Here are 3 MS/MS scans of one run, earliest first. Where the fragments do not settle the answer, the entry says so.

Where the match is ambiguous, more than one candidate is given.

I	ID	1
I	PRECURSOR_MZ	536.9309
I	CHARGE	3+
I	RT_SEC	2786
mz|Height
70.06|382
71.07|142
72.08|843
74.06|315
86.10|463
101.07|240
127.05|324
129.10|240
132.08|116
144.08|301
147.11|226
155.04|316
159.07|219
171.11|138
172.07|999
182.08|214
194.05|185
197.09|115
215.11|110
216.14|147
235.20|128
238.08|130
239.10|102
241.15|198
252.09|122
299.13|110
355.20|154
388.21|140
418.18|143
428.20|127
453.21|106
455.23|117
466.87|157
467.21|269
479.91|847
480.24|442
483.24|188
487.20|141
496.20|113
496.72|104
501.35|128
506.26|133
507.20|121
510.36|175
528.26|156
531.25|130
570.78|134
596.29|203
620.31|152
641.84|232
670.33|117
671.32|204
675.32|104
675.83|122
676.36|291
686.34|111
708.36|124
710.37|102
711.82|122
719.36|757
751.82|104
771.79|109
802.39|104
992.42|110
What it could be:
1. GNPTVEVDVGLSNGTK, carrying a sodium ion in place of a proton (+21.982 Da) at an undetermined site - doubtful, 30%
2. something unlisted - leaning, 70%
Annotation:
mz,ion
172.07,b2
479.91,y14+++
72.08,imm. V
719.36,y14++
86.10,imm. L/I
70.06,imm. P
155.04,b2-NH3
74.06,y1++
144.08,a2
676.36,y7
129.10,y1-H2O
147.11,y1
620.31,y12++
570.78,y11++
506.26,y5
531.25,precursor-NH3+++

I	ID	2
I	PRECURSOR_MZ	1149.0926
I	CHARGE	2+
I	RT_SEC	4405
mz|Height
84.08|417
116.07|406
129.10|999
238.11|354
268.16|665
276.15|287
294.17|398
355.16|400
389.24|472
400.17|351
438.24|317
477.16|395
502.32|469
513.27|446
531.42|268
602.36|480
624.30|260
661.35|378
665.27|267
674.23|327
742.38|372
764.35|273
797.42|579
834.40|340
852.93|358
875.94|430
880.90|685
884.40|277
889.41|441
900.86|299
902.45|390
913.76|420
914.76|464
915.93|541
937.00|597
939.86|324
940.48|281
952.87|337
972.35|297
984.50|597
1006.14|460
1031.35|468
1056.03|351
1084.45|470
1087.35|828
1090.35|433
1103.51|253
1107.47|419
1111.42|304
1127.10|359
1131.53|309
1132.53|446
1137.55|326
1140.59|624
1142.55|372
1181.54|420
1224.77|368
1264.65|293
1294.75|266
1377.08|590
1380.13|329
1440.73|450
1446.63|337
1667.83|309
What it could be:
1. SVGSSLVEEDKYDLATTLLEK - fairly confident, 85%
2. something unlisted - doubtful, 15%
Explained intensity: 20% | Bond coverage: 8 of 20 | Residues whose order the peaks leave open: S1-V2, G3-S5, L6-V7, E8-D10, Y12-T17, E20-K21
Annotation:
mz,ion
1140.59,precursor-NH3++
389.24,y3
502.32,y4
513.27,b6-H2O
889.41,b17-H2O++
84.08,imm. K-NH3
1056.03,y19++
400.17,b5-H2O
834.40,y14++
1131.53,b11
1667.83,y14
276.15,y2
940.48,y16++
1294.75,y11

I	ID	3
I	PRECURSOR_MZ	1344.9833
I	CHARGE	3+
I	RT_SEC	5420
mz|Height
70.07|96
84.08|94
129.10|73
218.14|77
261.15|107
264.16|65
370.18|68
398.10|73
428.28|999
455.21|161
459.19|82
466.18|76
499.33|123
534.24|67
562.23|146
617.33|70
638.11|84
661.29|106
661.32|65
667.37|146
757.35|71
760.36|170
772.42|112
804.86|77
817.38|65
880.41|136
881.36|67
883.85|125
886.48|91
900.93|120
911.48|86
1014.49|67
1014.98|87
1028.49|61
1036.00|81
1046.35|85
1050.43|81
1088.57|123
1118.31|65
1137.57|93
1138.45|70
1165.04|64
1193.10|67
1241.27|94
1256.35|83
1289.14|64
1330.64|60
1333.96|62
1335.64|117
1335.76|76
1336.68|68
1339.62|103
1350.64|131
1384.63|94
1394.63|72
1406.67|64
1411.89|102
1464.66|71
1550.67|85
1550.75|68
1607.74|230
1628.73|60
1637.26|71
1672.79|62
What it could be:
1. DAPMFVVGVNEHEYK(+43.01)PELDIVSNASC(+57.02)TTNC(+57.02)LAPLAK - doubtful, 35%
2. something unlisted - leaning, 65%
Annotation:
mz,ion
428.28,y4
1607.74,y15
760.36,b7
455.21,PELD internal
562.23,b5
667.37,PELDIV internal
880.41,b15++
499.33,y5
1088.57,y10
1335.64,y12
661.29,b6
70.07,imm. P
1384.63,b25-NH3++
84.08,imm. K-NH3
1137.57,y21++
886.48,y8
1637.26,y29++
1464.66,b26-NH3++
534.24,a5
817.38,b8
1406.67,y13

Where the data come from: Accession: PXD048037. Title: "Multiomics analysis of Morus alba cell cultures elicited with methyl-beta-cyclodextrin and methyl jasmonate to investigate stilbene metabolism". Sample from Morus alba. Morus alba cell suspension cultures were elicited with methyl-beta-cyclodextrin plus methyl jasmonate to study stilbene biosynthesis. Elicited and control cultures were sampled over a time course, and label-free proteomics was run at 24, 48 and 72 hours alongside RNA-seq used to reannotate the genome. Sample conditions: material: suspension culture cells; extract: total protein, phenol extraction, tryptic digest. The digestion used trypsin. Precursors were fragmented using CID; instrument: 6550 iFunnel Q-TOF LC/MS.